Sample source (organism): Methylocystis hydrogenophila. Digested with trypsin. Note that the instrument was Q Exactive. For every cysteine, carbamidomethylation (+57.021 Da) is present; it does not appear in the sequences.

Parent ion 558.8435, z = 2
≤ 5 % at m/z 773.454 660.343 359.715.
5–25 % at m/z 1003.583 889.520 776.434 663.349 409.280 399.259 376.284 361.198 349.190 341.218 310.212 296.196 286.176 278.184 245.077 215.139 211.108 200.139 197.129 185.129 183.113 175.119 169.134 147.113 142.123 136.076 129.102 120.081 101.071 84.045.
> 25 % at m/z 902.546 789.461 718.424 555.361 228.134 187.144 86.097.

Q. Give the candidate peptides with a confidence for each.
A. LTLAYPAVLR
How sure: 0.99

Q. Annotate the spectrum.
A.
y1	175.119
y5	555.361
y5++	278.184
y6	718.424
y6++	359.715
y7	789.461
y8	902.546
b2	215.139
b4	399.259
b2-H2O	197.129
b3-H2O	310.212
a2	187.144
internal LA	185.129
internal TLA	286.176
Imm-L/I	86.097
Imm-Y	136.076